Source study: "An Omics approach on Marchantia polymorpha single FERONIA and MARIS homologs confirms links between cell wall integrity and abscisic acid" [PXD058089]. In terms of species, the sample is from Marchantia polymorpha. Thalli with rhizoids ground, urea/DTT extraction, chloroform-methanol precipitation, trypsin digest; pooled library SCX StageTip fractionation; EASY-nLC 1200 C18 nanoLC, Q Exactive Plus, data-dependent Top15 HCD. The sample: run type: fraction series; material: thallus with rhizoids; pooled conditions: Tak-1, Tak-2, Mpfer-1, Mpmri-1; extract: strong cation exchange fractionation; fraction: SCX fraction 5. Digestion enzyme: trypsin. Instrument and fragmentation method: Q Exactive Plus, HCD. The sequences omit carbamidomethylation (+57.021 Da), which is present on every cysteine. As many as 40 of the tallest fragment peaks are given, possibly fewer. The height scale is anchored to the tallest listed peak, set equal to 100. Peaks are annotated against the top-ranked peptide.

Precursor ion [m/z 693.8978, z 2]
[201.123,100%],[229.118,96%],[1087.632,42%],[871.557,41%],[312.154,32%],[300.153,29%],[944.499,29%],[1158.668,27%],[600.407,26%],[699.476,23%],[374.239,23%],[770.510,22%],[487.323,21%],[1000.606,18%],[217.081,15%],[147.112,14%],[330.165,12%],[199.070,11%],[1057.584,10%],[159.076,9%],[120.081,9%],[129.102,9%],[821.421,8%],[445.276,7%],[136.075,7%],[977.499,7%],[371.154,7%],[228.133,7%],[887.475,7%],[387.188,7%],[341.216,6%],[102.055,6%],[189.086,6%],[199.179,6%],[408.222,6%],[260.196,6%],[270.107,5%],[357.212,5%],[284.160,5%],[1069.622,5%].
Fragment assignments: 102.06 (Imm-E); 129.10 (y1-H2O); 147.11 (y1); 159.08 (internal-AS); 189.09 (internal-SE-CO); 199.07 (internal-SE-H2O); 201.12 (a2); 217.08 (internal-SE); 228.13 (internal-LN); 229.12 (b2); 260.20 (y2); 300.15 (b3); 341.22 (internal-LLN); 357.21 (y3-NH3); 374.24 (y3); 387.19 (b4); 487.32 (y4); 600.41 (y5); 699.48 (y6); 770.51 (y7); 871.56 (y8); 1000.61 (y9); 1069.62 (y10-H2O); 1087.63 (y10); 1158.67 (y11)
Candidates, best first: {"DLASETAVLLNIK": "confident, 99%"}
Formula: C61H107N15O21
Monoisotopic mass: 1385.7766 Da
Error: +3.2 ppm
Share of listed intensity explained: 78%
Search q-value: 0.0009
From protein: Protein kinase domain-containing protein (Mp_7g17790, A0AAF6C0V9)
Position in protein: 31-43
Taxon: Marchantia polymorpha
Observed mass: 1385.781 Da